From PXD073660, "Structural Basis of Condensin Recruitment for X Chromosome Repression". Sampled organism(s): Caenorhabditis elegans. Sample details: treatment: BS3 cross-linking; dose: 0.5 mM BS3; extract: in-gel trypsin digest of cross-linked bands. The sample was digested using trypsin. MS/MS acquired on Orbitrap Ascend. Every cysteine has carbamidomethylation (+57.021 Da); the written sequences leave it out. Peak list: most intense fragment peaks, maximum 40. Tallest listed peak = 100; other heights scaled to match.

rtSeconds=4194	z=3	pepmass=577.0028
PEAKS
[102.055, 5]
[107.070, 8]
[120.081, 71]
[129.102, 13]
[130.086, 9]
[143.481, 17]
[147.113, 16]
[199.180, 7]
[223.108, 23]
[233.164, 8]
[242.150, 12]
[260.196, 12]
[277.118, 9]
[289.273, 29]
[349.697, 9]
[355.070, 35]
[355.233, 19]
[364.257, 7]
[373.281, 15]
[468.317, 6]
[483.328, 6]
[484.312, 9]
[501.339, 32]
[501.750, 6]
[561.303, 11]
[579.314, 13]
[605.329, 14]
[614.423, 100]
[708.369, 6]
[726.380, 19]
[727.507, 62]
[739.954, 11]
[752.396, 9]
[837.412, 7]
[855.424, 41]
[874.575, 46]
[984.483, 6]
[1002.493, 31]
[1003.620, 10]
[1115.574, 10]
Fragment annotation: imm E 102.055, imm F 120.081, y1-H2O 129.102, y1-NH3 130.086, y1 147.113, a2 223.108, internal-IQ 242.150, y2 260.196, internal-FE 277.118, internal-LIQ 355.233, y6^2+ 364.257, y3 373.281, internal-LIQL 468.317, y4-H2O 483.328, y4-NH3 484.312, y4 501.339, b8^2+ 501.750, b5-H2O 561.303, b5 579.314, y5 614.423, b6-H2O 708.369, b6 726.380, y6 727.507, y12^2+ 739.954, b7-H2O 837.412, b7 855.424, y7 874.575, b8-H2O 984.483, b8 1002.493, y8 1003.620, b9 1115.574
Sequences that fit:
1) SYKTVFEFLIQLLK (0.99)
Elemental formula: C85H133N17O21
Explained intensity: 82%
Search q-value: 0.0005
Measured neutral mass: 1727.987 Da